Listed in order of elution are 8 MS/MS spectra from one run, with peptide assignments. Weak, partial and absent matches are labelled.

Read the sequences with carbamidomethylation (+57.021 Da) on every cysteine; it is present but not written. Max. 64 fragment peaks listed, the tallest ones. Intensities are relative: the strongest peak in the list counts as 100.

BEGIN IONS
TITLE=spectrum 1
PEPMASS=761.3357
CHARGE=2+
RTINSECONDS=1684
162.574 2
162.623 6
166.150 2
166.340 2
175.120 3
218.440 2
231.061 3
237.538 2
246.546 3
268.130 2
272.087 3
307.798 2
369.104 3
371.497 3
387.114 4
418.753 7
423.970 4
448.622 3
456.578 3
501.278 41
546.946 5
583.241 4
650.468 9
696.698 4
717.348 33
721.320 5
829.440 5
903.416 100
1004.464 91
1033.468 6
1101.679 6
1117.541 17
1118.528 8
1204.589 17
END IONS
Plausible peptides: unassigned
Observed mass: 1520.657 Da

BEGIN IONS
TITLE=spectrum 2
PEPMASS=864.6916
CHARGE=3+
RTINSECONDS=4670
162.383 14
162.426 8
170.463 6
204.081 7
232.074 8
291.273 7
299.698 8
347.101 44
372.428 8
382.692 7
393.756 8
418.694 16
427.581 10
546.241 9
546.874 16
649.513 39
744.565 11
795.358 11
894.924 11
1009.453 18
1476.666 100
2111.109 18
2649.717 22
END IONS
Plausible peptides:
  CADLSDLSSS(+79.97)PPGPYHQDSYSTK: 30%
  CADLSDLS(+79.97)SSPPGPYHQDSYSTK: 10%
  CADLS(+79.97)DLSSSPPGPYHQDSYSTK: 5%
  another sequence or form: 55%
Observed mass: 2591.053 Da
Marked peaks (best match): 1476.666 [y13] | 347.101 [b3] | 232.074 [b2] | 204.081 [a2]

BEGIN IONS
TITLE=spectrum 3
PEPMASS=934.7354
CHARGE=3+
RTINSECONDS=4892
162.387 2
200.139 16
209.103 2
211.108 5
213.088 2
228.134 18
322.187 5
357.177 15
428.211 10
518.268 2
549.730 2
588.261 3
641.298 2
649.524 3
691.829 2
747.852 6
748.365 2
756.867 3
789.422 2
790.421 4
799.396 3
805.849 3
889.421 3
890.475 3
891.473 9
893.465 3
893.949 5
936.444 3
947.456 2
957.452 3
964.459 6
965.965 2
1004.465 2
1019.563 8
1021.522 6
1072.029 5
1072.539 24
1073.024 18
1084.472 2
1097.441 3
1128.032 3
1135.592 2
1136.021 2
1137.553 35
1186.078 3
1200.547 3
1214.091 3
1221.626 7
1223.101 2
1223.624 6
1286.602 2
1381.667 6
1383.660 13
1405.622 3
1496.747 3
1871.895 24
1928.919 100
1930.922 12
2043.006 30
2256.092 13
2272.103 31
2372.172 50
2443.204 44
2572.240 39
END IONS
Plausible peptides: not identified
Observed mass: 2801.184 Da

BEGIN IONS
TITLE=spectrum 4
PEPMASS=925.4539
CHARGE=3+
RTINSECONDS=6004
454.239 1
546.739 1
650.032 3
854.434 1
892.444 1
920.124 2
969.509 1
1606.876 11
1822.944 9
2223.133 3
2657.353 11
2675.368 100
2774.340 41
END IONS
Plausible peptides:
  RLS(+79.97)DTALDSEPSTPVRGPPLLGMER: 50%
  RLSDT(+79.97)ALDSEPSTPVRGPPLLGMER: 10%
  another sequence or form: 40%
Observed mass: 2773.340 Da
Marked peaks (best match): 2774.340 [parent] | 1606.876 [y15] | 1822.944 [y17] | 2223.133 [y21] | 854.434 [b8-H3PO4] | 969.509 [y9] | 454.239 [b4-H3PO4]

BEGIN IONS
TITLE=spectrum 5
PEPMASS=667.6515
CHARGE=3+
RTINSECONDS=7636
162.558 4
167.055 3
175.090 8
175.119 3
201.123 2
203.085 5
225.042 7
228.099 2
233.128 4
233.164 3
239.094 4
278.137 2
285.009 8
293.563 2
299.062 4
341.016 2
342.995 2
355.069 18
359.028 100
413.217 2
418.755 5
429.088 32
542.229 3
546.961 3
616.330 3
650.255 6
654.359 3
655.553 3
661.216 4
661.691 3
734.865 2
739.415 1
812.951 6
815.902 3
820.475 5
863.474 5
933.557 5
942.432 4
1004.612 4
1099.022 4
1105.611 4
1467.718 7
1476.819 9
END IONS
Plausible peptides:
  DGTPYPAMLLLTADHDDR: 70%
  another sequence or form: 30%
Observed mass: 1999.933 Da
Marked peaks: 1467.718 [y13] | 942.432 [y8] | 815.902 [y14++] | 175.119 [y1] | 542.229 [y4]

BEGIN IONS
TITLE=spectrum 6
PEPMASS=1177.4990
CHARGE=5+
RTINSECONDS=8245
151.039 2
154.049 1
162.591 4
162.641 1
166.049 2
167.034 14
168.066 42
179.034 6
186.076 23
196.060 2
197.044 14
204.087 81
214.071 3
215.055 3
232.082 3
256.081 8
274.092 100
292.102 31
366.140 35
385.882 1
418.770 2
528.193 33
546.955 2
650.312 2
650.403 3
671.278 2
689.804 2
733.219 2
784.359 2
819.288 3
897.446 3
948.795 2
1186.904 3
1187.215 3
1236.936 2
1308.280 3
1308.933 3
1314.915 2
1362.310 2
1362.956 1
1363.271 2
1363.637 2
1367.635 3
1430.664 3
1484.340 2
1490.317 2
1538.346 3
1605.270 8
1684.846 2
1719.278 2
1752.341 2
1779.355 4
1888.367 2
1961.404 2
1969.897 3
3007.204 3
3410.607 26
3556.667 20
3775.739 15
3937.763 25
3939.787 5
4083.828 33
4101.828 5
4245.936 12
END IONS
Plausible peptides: no peptide assigned
Observed mass: 5882.459 Da

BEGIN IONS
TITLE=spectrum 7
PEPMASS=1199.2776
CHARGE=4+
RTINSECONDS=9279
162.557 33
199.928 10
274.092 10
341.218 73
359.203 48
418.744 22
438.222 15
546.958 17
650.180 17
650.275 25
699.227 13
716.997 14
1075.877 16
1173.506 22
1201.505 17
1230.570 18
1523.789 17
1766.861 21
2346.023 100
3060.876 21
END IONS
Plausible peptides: no peptide assigned
Observed mass: 4793.081 Da

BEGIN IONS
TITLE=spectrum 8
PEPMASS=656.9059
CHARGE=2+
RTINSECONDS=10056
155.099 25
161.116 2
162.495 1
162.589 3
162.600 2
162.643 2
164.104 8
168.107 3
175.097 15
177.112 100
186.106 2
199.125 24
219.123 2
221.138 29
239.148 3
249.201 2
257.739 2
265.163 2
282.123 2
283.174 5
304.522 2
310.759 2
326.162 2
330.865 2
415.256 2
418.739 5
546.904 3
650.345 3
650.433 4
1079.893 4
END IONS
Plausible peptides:
  TSIIIRQGGVLR: 55%
  another sequence or form: 45%
Observed mass: 1311.797 Da
Marked peaks: 415.256 [b4]

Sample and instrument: Sample source (organism): Carassius carassius. The sample: material: brain; extract: phosphopeptides (TiO2 enrichment). Digest: trypsin. Acquisition was done on Q Exactive.